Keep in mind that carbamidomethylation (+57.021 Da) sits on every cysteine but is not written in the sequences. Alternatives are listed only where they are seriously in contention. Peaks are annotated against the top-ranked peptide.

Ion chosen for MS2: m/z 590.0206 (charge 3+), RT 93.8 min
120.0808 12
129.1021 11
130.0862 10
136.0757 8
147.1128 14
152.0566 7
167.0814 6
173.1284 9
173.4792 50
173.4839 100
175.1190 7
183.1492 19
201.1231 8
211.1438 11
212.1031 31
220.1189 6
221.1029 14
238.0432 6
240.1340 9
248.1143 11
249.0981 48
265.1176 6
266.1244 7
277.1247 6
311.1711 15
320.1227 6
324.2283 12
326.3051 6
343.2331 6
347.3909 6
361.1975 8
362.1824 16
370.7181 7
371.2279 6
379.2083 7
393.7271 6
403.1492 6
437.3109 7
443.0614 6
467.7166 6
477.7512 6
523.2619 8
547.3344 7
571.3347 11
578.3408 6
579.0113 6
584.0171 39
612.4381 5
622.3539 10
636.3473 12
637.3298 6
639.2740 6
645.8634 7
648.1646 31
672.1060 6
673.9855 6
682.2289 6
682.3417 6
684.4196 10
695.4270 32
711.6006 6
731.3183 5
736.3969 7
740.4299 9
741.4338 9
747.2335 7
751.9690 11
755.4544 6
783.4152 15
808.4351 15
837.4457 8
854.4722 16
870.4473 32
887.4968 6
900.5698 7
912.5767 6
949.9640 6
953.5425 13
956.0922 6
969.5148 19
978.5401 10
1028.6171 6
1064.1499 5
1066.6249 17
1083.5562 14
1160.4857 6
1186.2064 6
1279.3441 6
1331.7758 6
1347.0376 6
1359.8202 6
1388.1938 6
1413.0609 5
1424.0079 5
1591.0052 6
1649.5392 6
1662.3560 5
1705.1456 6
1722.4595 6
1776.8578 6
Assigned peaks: 147.1128 y1+; 740.4299 y6+; 370.7181 y6++; 854.4722 y7+; 953.5425 y8+; 1066.6249 y9+; 695.4270 y12++; 751.9690 y13++; 547.3344 y14+++; 266.1244 b2+; 379.2083 b3+; 1028.6171 b9+; 129.1021 y1-H2O+; 130.0862 y1-NH3+; 371.2279 y3-H2O+; 837.4457 y7-NH3+; 248.1143 b2-H2O+; 249.0981 b2-NH3+; 361.1975 b3-H2O+; 362.1824 b3-NH3+; 571.3347 b5-H2O+; 684.4196 b6-H2O+; 584.0171 precursor-H2O+++; 324.2283 int. LPI; 437.3109 int. LPII
Putative IDs:
* QHLPIILVNHLTLEK [confident, 99%]
Matched intensity: 31%
Backbone bonds with an ion: 8 of 14
Observed mass: 1767.040 Da

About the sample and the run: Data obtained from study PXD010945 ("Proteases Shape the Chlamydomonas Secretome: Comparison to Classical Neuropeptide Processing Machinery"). The sample comes from Chlamydomonas reinhardtii. Sample conditions: material: soluble secretome of mating gametes; extract: SDS-PAGE gel slice, tryptic digest. Peptides were produced with trypsin as the protease. Run on Orbitrap Fusion, fragmented with HCD.